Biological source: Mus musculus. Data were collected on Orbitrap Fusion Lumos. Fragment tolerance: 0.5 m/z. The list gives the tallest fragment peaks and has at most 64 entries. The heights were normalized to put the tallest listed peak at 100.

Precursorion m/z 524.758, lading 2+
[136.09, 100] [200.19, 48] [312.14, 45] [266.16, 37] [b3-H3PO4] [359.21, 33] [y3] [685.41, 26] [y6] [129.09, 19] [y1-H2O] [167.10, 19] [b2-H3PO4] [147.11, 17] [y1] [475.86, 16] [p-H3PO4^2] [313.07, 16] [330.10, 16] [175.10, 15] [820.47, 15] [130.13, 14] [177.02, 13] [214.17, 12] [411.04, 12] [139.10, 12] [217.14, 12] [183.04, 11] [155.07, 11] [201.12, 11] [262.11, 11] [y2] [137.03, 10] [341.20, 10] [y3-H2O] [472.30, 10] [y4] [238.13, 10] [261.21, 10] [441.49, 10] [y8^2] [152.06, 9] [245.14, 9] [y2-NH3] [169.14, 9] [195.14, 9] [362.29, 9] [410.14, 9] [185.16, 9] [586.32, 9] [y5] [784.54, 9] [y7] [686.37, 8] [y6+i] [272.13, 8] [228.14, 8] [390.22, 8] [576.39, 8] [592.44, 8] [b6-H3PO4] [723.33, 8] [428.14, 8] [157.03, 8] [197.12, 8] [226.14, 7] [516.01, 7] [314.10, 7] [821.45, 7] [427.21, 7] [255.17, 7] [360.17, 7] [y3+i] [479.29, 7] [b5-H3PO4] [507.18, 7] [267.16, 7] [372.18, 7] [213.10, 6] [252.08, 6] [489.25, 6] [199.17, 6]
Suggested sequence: S[Phospho]PVVNLPDK (very high)
Calculated monoisotopic mass: 1047.5002 Da | Bonds covered: 8 of 8 | Source protein: Aprataxin and PNK-like factor (Aplf, Q9D842) | Position in protein: 131-139 | Measured neutral mass: 1047.501 Da